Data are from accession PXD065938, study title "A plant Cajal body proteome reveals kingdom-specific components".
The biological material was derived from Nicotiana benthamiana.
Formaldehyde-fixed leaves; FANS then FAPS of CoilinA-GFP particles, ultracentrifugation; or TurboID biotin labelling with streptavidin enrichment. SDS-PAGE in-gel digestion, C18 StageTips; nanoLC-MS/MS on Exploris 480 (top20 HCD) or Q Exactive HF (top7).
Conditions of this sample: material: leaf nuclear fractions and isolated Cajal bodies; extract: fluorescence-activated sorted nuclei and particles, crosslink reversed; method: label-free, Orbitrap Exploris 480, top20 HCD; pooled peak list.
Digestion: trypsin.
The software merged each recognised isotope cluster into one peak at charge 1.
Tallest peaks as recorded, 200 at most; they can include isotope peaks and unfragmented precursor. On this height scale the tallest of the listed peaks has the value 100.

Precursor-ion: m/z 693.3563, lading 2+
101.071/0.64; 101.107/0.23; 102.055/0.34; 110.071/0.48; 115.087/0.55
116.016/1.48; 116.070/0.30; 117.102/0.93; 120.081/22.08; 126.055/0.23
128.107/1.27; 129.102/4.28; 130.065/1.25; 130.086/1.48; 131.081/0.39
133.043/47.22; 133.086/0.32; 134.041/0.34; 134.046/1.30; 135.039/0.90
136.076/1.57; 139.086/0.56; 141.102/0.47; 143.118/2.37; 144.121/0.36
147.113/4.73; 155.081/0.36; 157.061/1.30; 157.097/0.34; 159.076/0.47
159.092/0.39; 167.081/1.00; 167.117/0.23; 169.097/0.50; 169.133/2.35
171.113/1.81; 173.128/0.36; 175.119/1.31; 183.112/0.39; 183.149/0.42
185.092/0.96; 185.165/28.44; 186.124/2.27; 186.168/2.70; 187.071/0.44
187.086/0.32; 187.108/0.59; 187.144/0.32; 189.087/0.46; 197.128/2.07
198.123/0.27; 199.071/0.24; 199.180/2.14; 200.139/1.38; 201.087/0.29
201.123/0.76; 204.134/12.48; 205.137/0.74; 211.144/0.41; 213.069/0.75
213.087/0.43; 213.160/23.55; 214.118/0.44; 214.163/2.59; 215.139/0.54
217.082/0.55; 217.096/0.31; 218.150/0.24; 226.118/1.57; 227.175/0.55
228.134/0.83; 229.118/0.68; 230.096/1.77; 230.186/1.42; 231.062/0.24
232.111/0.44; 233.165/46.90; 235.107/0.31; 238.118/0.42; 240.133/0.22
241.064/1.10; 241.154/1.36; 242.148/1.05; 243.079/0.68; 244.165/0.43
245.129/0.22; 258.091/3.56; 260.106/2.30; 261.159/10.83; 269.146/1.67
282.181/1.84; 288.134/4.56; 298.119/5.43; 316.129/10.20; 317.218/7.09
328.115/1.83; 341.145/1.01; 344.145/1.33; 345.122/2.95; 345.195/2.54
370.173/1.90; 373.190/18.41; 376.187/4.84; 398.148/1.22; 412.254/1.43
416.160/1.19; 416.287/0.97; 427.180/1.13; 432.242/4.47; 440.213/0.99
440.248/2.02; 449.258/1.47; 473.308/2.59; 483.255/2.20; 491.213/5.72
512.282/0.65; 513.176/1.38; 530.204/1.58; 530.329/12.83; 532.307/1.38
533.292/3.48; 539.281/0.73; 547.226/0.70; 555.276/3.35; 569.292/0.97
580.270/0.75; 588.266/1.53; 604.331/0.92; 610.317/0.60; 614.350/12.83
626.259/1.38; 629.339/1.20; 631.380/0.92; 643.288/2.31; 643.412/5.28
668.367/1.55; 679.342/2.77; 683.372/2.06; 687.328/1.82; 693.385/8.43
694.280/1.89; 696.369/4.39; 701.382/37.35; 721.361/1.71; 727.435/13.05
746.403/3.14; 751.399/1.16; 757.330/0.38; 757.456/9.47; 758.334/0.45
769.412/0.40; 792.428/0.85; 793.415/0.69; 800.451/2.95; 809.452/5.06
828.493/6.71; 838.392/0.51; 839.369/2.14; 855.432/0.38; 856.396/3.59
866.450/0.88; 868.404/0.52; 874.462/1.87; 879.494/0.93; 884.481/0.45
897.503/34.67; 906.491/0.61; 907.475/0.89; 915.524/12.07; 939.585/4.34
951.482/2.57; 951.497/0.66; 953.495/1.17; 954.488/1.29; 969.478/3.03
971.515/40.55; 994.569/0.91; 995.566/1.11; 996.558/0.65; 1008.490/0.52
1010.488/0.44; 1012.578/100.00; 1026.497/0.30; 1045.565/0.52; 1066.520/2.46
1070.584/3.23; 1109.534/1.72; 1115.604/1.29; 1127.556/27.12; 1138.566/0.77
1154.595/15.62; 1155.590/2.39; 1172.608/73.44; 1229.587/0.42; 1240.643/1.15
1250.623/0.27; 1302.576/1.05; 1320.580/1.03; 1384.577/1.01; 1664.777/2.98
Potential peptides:
  EWVPQDVVATGGK, 90%
PTMs: none; Molecular formula: C62H96N16O20; Error: -0.5 ppm; Intensity explained: 13%; Stretches of unproven order: E1-W2, V8-G11
Identified fragments: y10 971.515, y7-NH3 614.350, y2 204.134, b2 316.129, b2-H2O 298.119, y1 147.113, a2 288.134, y1-H2O 129.102, y11 1070.584, y8 746.403, y2-H2O 186.124, y9 874.462, y1-NH3 130.086, y6 532.307, y10-NH3 954.488, y10-H2O 953.495, y7 631.380, y2 iso1 205.137, Q immonium 101.071, y2-NH3 187.108, W immonium 159.092, a1 102.055, K immonium 101.107